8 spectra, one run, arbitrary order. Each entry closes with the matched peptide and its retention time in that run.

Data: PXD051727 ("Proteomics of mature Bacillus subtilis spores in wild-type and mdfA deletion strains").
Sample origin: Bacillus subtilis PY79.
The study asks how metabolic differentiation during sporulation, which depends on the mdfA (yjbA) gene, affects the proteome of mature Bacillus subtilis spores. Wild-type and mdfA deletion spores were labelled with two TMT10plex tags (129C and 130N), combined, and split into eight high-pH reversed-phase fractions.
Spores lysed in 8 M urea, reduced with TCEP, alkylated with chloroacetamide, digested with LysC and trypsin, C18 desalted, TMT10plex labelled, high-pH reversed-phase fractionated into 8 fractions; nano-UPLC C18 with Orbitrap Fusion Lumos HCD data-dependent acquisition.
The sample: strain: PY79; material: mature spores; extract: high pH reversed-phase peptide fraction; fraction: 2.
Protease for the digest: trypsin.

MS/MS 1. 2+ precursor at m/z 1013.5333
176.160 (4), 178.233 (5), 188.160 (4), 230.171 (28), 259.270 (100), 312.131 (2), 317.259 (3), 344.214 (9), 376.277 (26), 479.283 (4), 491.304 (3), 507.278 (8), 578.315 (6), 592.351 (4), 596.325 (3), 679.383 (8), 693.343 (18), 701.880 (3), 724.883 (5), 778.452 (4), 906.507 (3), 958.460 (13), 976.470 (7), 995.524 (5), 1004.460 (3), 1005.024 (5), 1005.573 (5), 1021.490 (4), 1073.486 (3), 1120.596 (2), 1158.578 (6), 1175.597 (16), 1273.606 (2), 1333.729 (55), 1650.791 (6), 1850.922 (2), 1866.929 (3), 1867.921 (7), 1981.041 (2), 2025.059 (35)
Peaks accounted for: {"376.28": "y1 +K(tmt)", "491.30": "y2 +D", "592.35": "y3 +T", "679.38": "y4 +S", "778.45": "y5 +V", "906.51": "y6 +Q", "1005.57": "y7 +V", "1333.73": "y10 +GRD", "724.88": "y11^2+ +N(deam)", "344.21": "b1 +(tmt)-N", "507.28": "b2 +Y", "578.32": "b3 +A", "693.34": "b4 +N(deam)", "1021.49": "b7 +GRD", "1650.79": "b13", "1004.46": "b7-17", "479.28": "a2", "1005.02": "p-17^2+", "230.17": "whole tag"}
Likeliest peptide: (tmt)-NYAN(deam)GRDVQVSTDK(tmt) - 99%
RT (min): 35.3

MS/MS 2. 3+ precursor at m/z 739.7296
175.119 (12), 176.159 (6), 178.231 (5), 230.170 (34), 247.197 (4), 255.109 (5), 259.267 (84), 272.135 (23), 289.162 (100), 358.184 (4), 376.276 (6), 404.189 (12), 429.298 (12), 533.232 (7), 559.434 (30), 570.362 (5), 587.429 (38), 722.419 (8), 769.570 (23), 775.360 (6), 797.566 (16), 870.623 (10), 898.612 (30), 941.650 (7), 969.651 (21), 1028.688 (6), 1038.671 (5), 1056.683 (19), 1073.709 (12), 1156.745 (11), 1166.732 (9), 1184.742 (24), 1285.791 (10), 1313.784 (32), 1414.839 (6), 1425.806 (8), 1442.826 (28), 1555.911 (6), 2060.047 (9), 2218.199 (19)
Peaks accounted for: {"175.12": "y1 +R", "289.16": "y2 +N", "404.19": "y3 +N(deam)", "533.23": "y4 +E", "775.36": "y6 +LE", "587.43": "b1 +(tmt)-K(tmt)", "797.57": "b3 +PI", "898.61": "b4 +T", "969.65": "b5 +A", "1056.68": "b6 +S", "1184.74": "b7 +Q", "1313.78": "b8 +E", "1442.83": "b9 +E", "1555.91": "b10 +L", "272.14": "y2-17", "1038.67": "b6-18", "1166.73": "b7-18", "1425.81": "b9-17", "559.43": "a1", "769.57": "a3", "870.62": "a4", "941.65": "a5", "1028.69": "a6", "1156.75": "a7", "1285.79": "a8", "1414.84": "a9", "230.17": "whole tag"}
Likeliest peptide: (tmt)-K(tmt)PITASQEELEEN(deam)NR - 99%
RT (min): 39.1

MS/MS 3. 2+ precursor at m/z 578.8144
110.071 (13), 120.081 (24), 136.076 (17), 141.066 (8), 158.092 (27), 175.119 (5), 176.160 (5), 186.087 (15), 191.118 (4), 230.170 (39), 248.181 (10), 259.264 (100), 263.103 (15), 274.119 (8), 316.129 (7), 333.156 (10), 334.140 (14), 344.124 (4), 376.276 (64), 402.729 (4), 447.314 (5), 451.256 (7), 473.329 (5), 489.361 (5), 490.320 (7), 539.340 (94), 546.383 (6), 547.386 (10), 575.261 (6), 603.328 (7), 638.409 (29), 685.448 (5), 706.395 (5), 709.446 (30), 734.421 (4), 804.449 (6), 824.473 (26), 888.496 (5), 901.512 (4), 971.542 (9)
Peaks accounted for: {"376.28": "y1 +K(tmt)", "539.34": "y2 +Y", "638.41": "y3 +V", "709.45": "y4 +A", "824.47": "y5 +D", "971.54": "y6 +F", "186.09": "b2 +NA", "333.16": "b3 +F", "316.13": "b3-17", "158.09": "a2", "263.10": "int. FD", "334.14": "int. AFD", "120.08": "immonium F", "136.08": "immonium Y", "230.17": "whole tag"}
Likeliest peptide: NAFDAVYK(tmt) - 99%
RT (min): 45.2

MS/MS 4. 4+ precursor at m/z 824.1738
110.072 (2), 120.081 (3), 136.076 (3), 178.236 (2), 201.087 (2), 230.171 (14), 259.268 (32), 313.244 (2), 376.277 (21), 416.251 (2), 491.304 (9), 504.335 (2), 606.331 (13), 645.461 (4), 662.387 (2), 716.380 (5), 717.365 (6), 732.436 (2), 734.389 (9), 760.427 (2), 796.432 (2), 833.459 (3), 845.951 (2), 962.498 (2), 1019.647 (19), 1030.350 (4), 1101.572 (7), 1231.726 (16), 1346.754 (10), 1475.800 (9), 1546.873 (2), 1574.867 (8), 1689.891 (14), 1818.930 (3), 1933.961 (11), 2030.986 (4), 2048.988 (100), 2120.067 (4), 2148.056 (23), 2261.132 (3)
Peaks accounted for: {"376.28": "y1 +K(tmt)", "491.30": "y2 +D", "606.33": "y3 +N(deam)", "734.39": "y4 +Q", "833.46": "y5 +V", "962.50": "y6 +E", "416.25": "b1 +(tmt)-W", "662.39": "b3 +FV", "1019.65": "b4 +K(tmt)", "1231.73": "b6 +PN(deam)", "1346.75": "b7 +D", "1475.80": "b8 +E", "1574.87": "b9 +V", "1689.89": "b10 +D", "1818.93": "b11 +E", "1933.96": "b12 +D", "2048.99": "b13 +D", "2148.06": "b14 +V", "2261.13": "b15 +L", "716.38": "y4-18", "717.37": "y4-17", "2030.99": "b13-18", "1546.87": "a9", "2120.07": "a14", "201.09": "int. AE", "120.08": "immonium F", "230.17": "whole tag"}
Likeliest peptide: (tmt)-WFVK(tmt)PN(deam)DEVDEDDVLAEVQN(deam)DK(tmt) - 98%
RT (min): 90.3

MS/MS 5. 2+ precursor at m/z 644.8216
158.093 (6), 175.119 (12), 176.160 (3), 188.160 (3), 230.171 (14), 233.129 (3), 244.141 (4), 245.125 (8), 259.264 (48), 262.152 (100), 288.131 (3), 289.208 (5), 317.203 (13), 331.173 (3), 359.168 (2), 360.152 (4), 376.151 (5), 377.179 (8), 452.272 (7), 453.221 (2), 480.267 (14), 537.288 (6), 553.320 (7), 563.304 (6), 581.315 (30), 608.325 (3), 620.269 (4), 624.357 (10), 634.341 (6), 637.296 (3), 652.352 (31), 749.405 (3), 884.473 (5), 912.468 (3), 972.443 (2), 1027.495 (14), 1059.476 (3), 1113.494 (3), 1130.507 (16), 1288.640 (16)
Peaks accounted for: {"175.12": "y1 +R", "262.15": "y2 +S", "377.18": "y3 +N(deam)", "637.30": "y5 +PY", "972.44": "y8 +YTA", "317.20": "b1 +(tmt)-S", "480.27": "b2 +Y", "581.32": "b3 +T", "652.35": "b4 +A", "749.41": "b5 +P", "912.47": "b6 +Y", "1027.50": "b7 +N(deam)", "158.09": "y1-17", "244.14": "y2-18", "245.13": "y2-17", "359.17": "y3-18", "360.15": "y3-17", "620.27": "y5-17", "563.30": "b3-18", "634.34": "b4-18", "289.21": "a1", "452.27": "a2", "553.32": "a3", "624.36": "a4", "884.47": "a6", "1288.64": "p", "376.15": "int. PYN(deam)", "230.17": "whole tag"}
Likeliest peptide: (tmt)-SYTAPYN(deam)SR - 99%
RT (min): 27.7

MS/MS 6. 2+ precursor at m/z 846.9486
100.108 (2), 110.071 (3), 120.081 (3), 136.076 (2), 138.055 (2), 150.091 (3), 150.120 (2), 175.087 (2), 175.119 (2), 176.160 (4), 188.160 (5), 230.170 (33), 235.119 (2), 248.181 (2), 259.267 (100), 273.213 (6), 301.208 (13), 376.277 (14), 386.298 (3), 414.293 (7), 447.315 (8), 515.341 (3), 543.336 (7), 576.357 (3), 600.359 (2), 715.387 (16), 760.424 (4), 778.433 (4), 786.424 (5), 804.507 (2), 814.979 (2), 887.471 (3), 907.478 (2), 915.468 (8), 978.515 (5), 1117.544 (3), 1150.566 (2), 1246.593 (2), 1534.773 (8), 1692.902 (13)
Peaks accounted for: {"376.28": "y1 +K(tmt)", "447.32": "y2 +A", "576.36": "y3 +E", "778.43": "y4 +W(ox)", "907.48": "y5 +E", "978.52": "y6 +A", "1150.57": "y8 +GD", "301.21": "b1 +(tmt)-A", "414.29": "b2 +L", "543.34": "b3 +E", "600.36": "b4 +G", "715.39": "b5 +D", "786.42": "b6 +A", "915.47": "b7 +E", "1117.54": "b8 +W(ox)", "1246.59": "b9 +E", "760.42": "y4-18", "273.21": "a1", "386.30": "a2", "515.34": "a3", "887.47": "a7", "1692.90": "p", "230.17": "whole tag"}
Likeliest peptide: (tmt)-ALEGDAEW(ox)EAK(tmt) - 90%
RT (min): 48.5

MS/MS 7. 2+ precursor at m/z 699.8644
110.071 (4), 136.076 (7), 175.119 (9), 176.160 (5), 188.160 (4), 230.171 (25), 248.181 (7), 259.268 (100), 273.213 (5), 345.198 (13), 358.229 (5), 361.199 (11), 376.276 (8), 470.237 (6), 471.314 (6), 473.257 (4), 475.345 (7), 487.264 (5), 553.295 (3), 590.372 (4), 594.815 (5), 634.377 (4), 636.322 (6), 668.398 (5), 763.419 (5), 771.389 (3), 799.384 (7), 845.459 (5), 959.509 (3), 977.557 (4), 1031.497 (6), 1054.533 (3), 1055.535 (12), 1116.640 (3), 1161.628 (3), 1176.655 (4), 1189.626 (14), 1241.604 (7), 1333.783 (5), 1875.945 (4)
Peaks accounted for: {"175.12": "y1 +R", "487.26": "y4 +PSQ", "1054.53": "y8", "345.20": "b1 +(tmt)-N(deam)", "473.26": "b2 +Q", "636.32": "b3 +Y", "799.38": "b4 +Y", "470.24": "y4-17", "771.39": "a4", "136.08": "immonium Y", "230.17": "whole tag"}
Likeliest peptide: (tmt)-N(deam)QYYIPSQR - 99%
RT (min): 38.2

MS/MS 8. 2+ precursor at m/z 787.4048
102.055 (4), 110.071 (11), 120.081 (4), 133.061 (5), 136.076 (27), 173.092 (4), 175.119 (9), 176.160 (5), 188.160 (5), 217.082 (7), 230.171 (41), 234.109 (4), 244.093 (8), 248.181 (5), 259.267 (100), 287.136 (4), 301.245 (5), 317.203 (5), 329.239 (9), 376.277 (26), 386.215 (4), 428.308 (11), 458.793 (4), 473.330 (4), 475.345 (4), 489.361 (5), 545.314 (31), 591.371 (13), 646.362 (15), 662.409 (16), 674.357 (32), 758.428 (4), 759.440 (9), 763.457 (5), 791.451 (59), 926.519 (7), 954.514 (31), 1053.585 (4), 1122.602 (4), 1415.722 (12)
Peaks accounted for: {"133.06": "y1 +N", "234.11": "y2 +T", "329.24": "b1 +(tmt)-V", "428.31": "b2 +V", "591.37": "b3 +Y", "662.41": "b4 +A", "791.45": "b5 +E", "954.51": "b6 +Y", "1053.59": "b7 +V", "217.08": "y2-17", "287.14": "y3-18", "1122.60": "b8-18", "301.25": "a1", "763.46": "a5", "926.52": "a6", "102.06": "immonium E", "136.08": "immonium Y", "230.17": "whole tag"}
Likeliest peptide: (tmt)-VVYAEYVSEATN - 99%
RT (min): 64.2